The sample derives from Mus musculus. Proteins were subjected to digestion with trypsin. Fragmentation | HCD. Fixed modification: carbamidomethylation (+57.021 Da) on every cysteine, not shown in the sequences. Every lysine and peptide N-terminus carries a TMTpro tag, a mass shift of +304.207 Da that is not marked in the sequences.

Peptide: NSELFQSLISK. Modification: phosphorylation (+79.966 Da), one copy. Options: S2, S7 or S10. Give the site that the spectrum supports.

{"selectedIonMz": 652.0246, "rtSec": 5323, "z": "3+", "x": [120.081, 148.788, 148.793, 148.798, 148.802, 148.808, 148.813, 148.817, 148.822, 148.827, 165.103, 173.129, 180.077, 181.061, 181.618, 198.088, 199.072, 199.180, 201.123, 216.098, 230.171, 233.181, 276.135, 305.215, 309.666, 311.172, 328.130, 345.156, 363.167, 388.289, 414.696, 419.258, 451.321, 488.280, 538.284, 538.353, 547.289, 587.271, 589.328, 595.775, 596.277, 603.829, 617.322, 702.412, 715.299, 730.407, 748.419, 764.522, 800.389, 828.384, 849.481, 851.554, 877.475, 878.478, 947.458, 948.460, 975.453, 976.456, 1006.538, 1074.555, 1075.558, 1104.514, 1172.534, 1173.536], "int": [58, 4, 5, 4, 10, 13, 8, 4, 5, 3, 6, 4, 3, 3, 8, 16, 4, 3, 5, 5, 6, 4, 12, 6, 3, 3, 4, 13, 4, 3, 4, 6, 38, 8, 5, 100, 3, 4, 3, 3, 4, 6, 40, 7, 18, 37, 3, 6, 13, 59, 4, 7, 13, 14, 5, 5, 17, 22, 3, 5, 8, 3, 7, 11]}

With the modification on S2 there is a fit to b3 at 715.299, b4 at 828.384 and b5 at 975.453; with it on S7 there is not. S2 accounts for y2 at 538.353, b3 at 715.299 and b4 at 828.384, which S10 cannot do. The modification is on S2: NS(+79.97)ELFQSLISK.

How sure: high
Peak assignments: 451.32 y1, 538.35 y2, 764.52 y4, 851.55 y5, 419.26 b1, 715.30 b3, 828.38 b4, 975.45 b5, 488.28 b2-H3PO4, 617.32 b3-H3PO4, 730.41 b4-H3PO4, 877.48 b5-H3PO4, 1172.53 b7-H2O, 800.39 a4, 947.46 a5, 173.13 internal SL-CO, 198.09 internal QS-H2O, 201.12 internal SL, 216.10 internal QS, 276.14 internal FQ, 345.16 internal FQS-H2O, 363.17 internal FQS, 120.08 imm F, 305.22 tag ion, 878.48 b5-H3PO4 13C, 948.46 a5 13C